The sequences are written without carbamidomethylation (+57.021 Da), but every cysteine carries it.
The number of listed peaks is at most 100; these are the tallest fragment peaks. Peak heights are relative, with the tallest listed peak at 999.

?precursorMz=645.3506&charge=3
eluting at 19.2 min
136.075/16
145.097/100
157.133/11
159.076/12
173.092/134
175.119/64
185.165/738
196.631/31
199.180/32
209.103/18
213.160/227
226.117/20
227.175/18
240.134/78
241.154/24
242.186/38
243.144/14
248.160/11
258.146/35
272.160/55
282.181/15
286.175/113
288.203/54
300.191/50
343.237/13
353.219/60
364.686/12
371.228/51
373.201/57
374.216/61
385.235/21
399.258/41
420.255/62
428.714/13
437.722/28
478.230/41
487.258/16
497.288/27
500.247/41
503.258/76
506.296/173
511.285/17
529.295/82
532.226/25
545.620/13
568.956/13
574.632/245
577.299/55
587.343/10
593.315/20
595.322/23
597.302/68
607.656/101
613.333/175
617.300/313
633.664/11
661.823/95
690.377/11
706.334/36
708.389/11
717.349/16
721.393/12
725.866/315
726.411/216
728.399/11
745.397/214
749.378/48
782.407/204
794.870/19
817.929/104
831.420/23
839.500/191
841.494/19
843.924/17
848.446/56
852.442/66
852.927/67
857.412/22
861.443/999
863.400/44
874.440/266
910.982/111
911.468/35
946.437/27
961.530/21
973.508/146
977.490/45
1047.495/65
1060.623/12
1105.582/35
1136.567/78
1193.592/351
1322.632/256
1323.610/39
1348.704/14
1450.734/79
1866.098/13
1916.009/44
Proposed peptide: LVSAIKEGYVEKNEQAR, 0.99
PTMs: none | Formula: C84H140N24O28 | Monoisotopic mass: 1933.0269 Da | Precursor mass error: +1.6 ppm | Bond coverage: 15 of 16 | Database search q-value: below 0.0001 | Source protein: 60S ribosomal protein L8 (SMACR_03419, A0A8S8ZCL8) | Location: 217-233 | Species: Sordaria macrospora | Stretches of unproven order: Q15-A16
Peak annotations: 175.119 (y1), 374.216 (y3), 503.258 (y4), 617.300 (y5), 745.397 (y6), 373.201 (y6++), 874.440 (y7), 437.722 (y7++), 973.508 (y8), 487.258 (y8++), 1136.567 (y9), 1193.592 (y10), 597.302 (y10++), 1322.632 (y11), 661.823 (y11++), 1450.734 (y12), 725.866 (y12++), 782.407 (y13++), 817.929 (y14++), 545.620 (y14+++), 861.443 (y15++), 574.632 (y15+++), 910.982 (y16++), 607.656 (y16+++), 213.160 (b2), 300.191 (b3), 371.228 (b4), 961.530 (b9), 595.322 (b11++), 364.686 (y6-NH3++), 857.412 (y7-NH3), 428.714 (y7-H2O++), 717.349 (y12-NH3++), 852.442 (y15-H2O++), 852.927 (y15-NH3++), 282.181 (b3-H2O), 353.219 (b4-H2O), 185.165 (a2), 343.237 (a4), 159.076 (internal SA), 240.134 (internal KE-H2O), 242.186 (internal IK), 243.144 (internal KN), 258.146 (internal KE), 272.160 (internal SAI), 478.230 (internal KEGY), 500.247 (internal KNEQ), 136.075 (Imm-Y)

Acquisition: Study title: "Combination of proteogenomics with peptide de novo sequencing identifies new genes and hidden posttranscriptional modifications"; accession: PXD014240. Sample from Sordaria macrospora. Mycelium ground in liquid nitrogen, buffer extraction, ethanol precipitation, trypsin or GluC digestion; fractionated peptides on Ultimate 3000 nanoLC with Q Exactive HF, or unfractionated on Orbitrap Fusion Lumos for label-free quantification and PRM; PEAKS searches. Experimental condition: strain: R19027 (wild type); genotype: wild type; genome: PRJNA391581; material: mycelium; time: 7 days; medium: BMM liquid medium; method: trypsin digestion, pH 8. The enzyme used for digestion was trypsin.